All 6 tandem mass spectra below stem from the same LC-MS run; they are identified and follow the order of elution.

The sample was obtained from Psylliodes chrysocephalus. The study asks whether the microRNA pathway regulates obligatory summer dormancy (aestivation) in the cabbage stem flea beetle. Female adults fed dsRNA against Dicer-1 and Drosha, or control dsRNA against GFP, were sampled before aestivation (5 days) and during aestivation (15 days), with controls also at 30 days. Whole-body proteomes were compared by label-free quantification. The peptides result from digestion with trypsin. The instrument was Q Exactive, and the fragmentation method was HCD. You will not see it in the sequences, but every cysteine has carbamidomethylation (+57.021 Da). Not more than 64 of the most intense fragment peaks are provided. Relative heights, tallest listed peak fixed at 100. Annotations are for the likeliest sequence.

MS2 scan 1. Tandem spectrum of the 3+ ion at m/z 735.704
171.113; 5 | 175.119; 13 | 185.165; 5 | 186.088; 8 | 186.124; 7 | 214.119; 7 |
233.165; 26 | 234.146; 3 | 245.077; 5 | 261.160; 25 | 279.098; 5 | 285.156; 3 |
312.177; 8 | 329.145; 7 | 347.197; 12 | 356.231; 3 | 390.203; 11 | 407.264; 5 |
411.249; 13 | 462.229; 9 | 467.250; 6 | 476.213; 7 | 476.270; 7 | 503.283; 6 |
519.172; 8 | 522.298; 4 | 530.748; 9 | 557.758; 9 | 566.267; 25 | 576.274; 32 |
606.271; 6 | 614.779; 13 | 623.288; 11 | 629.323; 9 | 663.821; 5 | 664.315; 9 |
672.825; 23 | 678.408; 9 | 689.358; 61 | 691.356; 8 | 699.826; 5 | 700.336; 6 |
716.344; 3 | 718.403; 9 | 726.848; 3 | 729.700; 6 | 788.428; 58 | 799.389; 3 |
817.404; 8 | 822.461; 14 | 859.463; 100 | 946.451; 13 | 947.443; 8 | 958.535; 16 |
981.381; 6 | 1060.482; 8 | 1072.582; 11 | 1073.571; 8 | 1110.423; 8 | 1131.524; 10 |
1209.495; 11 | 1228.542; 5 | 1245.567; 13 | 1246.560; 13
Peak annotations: y1+ +R = 175.119, y3+ +AT = 347.197, y4+ +D = 462.229, y5+ +N = 576.274, y6+ +I = 689.358, y7+ +V = 788.428, y8+ +A = 859.463, y9+ +V = 958.535, y10+ +N = 1072.582, b3+ +KLN = 356.231, b6+ +TGD = 629.323, b8+ +ST = 817.404, b9+ +E = 946.451, b10+ +N = 1060.482, b10++ = 530.748, b11+ +A = 1131.524, b11++ = 566.267, b12+ +N = 1245.567, b12++ = 623.288, b13++ +V = 672.825, b8-H2O+ = 799.389, b11-NH3++ = 557.758, b12-NH3+ = 1228.542, b12-NH3++ = 614.779, b13-H2O++ = 663.821, b13-NH3++ = 664.315, b14-NH3++ = 699.826, internal-VA = 171.113, internal-NA = 186.088, internal-NV-CO = 186.124, internal-NV = 214.119, internal-ANV = 285.156, b12+ M+1 = 1246.560
Putative peptide: KLNTGDSTENANVAVINDATR at M+2 - 0.99
Taxon: Psylliodes chrysocephalus

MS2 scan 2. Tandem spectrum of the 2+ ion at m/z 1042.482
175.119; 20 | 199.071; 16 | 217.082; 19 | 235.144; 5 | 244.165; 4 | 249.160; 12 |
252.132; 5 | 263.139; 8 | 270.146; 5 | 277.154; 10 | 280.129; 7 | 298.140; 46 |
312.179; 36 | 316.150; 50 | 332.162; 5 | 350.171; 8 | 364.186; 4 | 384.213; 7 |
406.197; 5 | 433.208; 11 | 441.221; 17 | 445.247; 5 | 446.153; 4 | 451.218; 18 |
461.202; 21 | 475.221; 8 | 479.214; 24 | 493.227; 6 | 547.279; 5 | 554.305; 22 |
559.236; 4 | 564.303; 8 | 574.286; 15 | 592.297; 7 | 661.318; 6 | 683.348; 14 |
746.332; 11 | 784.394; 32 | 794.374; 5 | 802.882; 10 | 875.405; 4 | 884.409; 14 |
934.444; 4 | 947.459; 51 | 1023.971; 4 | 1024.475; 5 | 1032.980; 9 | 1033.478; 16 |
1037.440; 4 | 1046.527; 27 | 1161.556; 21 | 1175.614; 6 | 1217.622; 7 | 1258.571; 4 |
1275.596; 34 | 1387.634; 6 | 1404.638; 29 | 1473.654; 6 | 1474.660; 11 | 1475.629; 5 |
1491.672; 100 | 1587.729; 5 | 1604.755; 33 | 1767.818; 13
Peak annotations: y1+ +R = 175.119, y2+ +H = 312.179, y3+ +E = 441.221, y4+ +L = 554.305, y5+ +E = 683.348, y6+ +T = 784.394, y7+ +Y = 947.459, y8+ +V = 1046.527, y9+ +D = 1161.556, y10+ +N = 1275.596, y11+ +E = 1404.638, y12+ +S = 1491.672, y12++ = 746.332, y13+ +L = 1604.755, y13++ = 802.882, y14+ +Y = 1767.818, y14++ = 884.409, b2+ +ES = 217.082, b3+ +V = 316.150, b4+ +Y = 479.214, b5+ +L = 592.297, b9+ = 1037.440, y10-NH3+ = 1258.571, y12-H2O+ = 1473.654, y13-NH3+ = 1587.729, y13-NH3++ = 794.374, y14-H2O++ = 875.405, b2-H2O+ = 199.071, b3-H2O+ = 298.140, b4-H2O+ = 461.202, b5-H2O+ = 574.286, b6-H2O+ = 661.318, a4+ = 451.218, a5+ = 564.303, p-H2O++ = 1032.980, p-NH3++ = 1033.478, internal-VY-CO = 235.144, internal-YL-CO = 249.160, internal-VY = 263.139, internal-YL = 277.154, internal-SVY-H2O = 332.162, internal-SVY = 350.171, internal-YLS = 364.186, internal-SEND = 446.153, internal-YLSE = 493.227, y12-H2O+ M+1 = 1474.660
Putative peptide: ESVYLSENDVYTELEHR at M+1 - 0.99
Taxon: Psylliodes chrysocephalus

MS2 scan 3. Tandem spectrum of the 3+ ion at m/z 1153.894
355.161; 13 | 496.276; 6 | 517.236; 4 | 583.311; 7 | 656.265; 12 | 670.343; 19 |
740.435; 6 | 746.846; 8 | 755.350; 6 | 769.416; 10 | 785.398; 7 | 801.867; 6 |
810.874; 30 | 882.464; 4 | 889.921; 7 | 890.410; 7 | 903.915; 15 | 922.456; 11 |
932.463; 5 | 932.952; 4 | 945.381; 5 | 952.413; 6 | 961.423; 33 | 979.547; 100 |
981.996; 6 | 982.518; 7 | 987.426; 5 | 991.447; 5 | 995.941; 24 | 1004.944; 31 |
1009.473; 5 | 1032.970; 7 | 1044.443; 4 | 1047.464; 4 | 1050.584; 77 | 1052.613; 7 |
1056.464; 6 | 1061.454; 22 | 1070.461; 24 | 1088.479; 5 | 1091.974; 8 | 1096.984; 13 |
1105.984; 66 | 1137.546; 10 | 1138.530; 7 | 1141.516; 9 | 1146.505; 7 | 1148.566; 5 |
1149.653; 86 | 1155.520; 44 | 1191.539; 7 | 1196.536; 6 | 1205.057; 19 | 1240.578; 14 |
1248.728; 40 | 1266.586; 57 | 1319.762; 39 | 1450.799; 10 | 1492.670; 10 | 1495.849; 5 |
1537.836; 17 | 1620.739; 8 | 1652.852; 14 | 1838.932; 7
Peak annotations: y4+ = 496.276, y5+ +S = 583.311, y6+ +S = 670.343, y7+ +V = 769.416, y9+ +PL = 979.547, y10+ +A = 1050.584, y11+ +V = 1149.653, y12+ +V = 1248.728, y13+ +A = 1319.762, y14+ +M = 1450.799, y15+ +S = 1537.836, y16+ +D = 1652.852, y17+ +W = 1838.932, b8+ = 785.398, b9+ +H = 922.456, b11+ +SQ = 1137.546, b12+ +E = 1266.586, b14+ +PE = 1492.670, b14++ = 746.846, b15+ +Q = 1620.739, b15++ = 810.874, b16++ +W = 903.915, b17++ +D = 961.423, b18++ +S = 1004.944, b19++ +M = 1070.461, b20++ +A = 1105.984, b21++ +V = 1155.520, b22++ +V = 1205.057, b23++ +A = 1240.578, b6-H2O+ = 517.236, b15-H2O++ = 801.867, b17-H2O++ = 952.413, b18-H2O++ = 995.941, b19-H2O++ = 1061.454, b20-H2O++ = 1096.984, b21-H2O++ = 1146.505, b22-NH3++ = 1196.536, internal-QEP = 355.161, internal-PEQWD = 656.265
Putative peptide: GFATSAIHHSQEPEQWDSMAVVAPLVSSTTFK at M+1 - 0.99
Taxon: Psylliodes chrysocephalus

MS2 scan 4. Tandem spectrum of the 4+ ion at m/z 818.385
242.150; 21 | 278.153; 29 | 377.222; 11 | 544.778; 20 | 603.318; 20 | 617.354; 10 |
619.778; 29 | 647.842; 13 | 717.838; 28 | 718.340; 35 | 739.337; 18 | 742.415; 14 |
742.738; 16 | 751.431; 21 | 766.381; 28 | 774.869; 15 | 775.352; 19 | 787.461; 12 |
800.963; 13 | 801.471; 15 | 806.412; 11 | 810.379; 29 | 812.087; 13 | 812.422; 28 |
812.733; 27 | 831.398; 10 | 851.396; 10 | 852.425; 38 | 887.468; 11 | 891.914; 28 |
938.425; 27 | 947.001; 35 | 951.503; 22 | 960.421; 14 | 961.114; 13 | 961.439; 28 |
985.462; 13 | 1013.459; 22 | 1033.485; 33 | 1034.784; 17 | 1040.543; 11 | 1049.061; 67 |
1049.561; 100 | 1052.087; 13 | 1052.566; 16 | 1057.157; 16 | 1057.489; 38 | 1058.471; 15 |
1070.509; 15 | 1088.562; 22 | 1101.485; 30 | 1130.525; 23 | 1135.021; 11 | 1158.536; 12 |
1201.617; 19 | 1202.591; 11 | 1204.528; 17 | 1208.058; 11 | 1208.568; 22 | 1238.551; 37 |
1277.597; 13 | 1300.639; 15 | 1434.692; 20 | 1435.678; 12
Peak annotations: y2+ +MK = 278.153, y3+ +V = 377.222, y5+ +PE = 603.318, y6+ +Y = 766.381, y8+ +GD = 938.425, y9+ +Y = 1101.485, y10+ +H = 1238.551, y10++ = 619.778, y12+ +PV = 1434.692, y12++ = 717.838, y13++ +N = 774.869, y14++ +A = 810.379, y15++ +Y = 891.914, y17++ +GW = 1013.459, y20++ +FEL = 1208.058, y21+++ +H = 851.396, y26+++ = 1033.485, y27+++ +A = 1057.157, b3+ +VAA = 242.150, b10+ = 1130.525, b12+ +LG = 1300.639, y12++ M+1 = 718.340, y27+++ M+1 = 1057.489, y20++ M+1 = 1208.568
Putative peptide: VAAEQAFHFELGWYANPVHYGDYPEVMK at M+2 - 0.99
Taxon: Psylliodes chrysocephalus

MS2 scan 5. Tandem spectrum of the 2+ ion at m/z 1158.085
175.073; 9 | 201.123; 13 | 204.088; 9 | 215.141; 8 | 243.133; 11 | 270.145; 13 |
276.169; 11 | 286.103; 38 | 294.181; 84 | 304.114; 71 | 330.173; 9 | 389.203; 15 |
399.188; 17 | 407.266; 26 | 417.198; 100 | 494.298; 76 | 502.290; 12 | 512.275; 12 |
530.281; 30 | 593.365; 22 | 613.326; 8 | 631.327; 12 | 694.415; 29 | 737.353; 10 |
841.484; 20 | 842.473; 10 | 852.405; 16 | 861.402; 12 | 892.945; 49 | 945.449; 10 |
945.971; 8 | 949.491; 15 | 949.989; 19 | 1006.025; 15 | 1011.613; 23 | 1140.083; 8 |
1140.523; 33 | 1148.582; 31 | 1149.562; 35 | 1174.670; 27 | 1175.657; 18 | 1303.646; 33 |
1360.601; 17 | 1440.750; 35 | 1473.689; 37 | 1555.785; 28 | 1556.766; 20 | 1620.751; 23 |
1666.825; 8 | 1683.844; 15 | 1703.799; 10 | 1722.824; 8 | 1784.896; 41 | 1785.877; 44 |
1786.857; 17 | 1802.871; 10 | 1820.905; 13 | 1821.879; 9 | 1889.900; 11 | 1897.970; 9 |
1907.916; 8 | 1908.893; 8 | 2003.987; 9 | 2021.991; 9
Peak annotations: y2+ +FK = 294.181, y3+ +L = 407.266, y4+ +S = 494.298, y5+ +V = 593.365, y6+ +T = 694.415, y7+ +F = 841.484, y10+ +YGL = 1174.670, y12+ +HE = 1440.750, y13+ +D = 1555.785, y14+ +Q = 1683.844, y15+ +T = 1784.896, y15++ = 892.945, y16+ +I = 1897.970, y16++ = 949.491, y17++ +L = 1006.025, b2+ +SS = 175.073, b3+ +E = 304.114, b4+ +L = 417.198, b5+ +I = 530.281, b6+ +T = 631.327, b10+ = 1140.523, b12+ +YG = 1360.601, b13+ +L = 1473.689, b13++ = 737.353, b14+ +F = 1620.751, b15++ +T = 861.402, b17+ +VS = 1907.916, y2-H2O+ = 276.169, y14-NH3+ = 1666.825, b3-H2O+ = 286.103, b4-H2O+ = 399.188, b5-H2O+ = 512.275, b6-H2O+ = 613.326, b15-H2O+ = 1703.799, b15-H2O++ = 852.405, b16-H2O+ = 1802.871, b17-H2O+ = 1889.900, b17-H2O++ = 945.449, b18-NH3+ = 2003.987, a4+ = 389.203, a5+ = 502.290, p-H2O++ = 1148.582, internal-TV = 201.123, internal-IT = 215.141, internal-EL = 243.133, y16++ M+1 = 949.989
Putative peptide: SSELITQDHEYGLFTVSLFK at M+1 - 0.99
Taxon: Psylliodes chrysocephalus

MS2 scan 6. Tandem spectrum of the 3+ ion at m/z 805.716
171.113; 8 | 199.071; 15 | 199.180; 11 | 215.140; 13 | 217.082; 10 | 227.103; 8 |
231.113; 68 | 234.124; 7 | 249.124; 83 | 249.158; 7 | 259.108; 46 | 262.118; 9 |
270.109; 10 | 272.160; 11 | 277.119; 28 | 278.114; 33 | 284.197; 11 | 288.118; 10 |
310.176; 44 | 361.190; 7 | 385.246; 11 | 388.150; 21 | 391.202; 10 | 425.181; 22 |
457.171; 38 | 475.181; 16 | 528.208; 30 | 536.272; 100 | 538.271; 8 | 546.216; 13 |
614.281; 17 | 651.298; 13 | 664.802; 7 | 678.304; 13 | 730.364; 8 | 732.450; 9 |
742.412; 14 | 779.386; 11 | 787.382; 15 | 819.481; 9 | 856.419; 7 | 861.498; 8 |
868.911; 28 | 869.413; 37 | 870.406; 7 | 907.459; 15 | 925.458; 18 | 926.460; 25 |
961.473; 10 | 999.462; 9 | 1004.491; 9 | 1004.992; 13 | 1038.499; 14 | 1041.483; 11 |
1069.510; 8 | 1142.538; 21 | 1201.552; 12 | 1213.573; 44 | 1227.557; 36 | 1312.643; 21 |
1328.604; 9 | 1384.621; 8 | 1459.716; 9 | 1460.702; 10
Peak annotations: y2+ +YK = 310.176, y4+ +PE = 536.272, y5+ +D = 651.298, y6+ +K = 779.386, y7+ +F = 926.460, y8+ +D = 1041.483, y9+ +T = 1142.538, y10+ +A = 1213.573, y11+ +V = 1312.643, y12+ +F = 1459.716, y12++ = 730.364, y13++ +N = 787.382, y14++ +Y = 868.911, y15++ +I = 925.458, y17++ +SA = 1004.491, b2+ +EF = 277.119, b2-H2O+ = 259.108, b3-H2O+ = 388.150, b4-H2O+ = 475.181, b5-H2O+ = 546.216, a2+ = 249.124, internal-VA = 171.113, internal-ES-H2O = 199.071, internal-ES = 217.082, internal-PE = 227.103, internal-NF-CO = 234.124, internal-NF = 262.118, internal-ESA-H2O = 270.109, internal-SAI = 272.160, internal-YN = 278.114, internal-ESA = 288.118, internal-NFV = 361.190, internal-YNF = 425.181, y14++ M+1 = 869.413, y17++ M+1 = 1004.992
Putative peptide: EFESAIYNFVATDFKDPEYK at M+2 - 0.99
Taxon: Psylliodes chrysocephalus